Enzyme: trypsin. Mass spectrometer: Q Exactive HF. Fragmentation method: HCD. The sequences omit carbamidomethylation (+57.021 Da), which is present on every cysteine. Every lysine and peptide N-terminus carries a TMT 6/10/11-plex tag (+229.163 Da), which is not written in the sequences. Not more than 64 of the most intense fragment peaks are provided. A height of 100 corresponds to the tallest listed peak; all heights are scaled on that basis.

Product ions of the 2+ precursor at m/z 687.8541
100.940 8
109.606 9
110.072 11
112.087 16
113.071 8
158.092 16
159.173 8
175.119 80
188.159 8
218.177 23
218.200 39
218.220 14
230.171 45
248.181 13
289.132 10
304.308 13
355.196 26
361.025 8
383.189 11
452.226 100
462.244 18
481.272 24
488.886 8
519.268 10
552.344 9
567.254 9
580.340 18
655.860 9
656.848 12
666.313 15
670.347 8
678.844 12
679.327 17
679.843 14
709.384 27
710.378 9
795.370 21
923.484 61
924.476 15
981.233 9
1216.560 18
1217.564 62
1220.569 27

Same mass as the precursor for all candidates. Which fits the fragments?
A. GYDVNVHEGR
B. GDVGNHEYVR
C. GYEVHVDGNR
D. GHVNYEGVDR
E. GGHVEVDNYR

Choice E (GGHVEVDNYR).

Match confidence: 0.99
Identified fragments: 452.226 -> y3; 175.119 -> y1; 923.484 -> b7; 230.171 -> cleaved tag; 709.384 -> b5; 355.196 -> b5++; 481.272 -> b3; 795.370 -> y6; 580.340 -> b4; 462.244 -> b7++; 158.092 -> y1-NH3; 112.087 -> imm. R-NH3; 678.844 -> p-H2O++; 110.072 -> imm. H; 519.268 -> b8++; 552.344 -> a4; 567.254 -> y4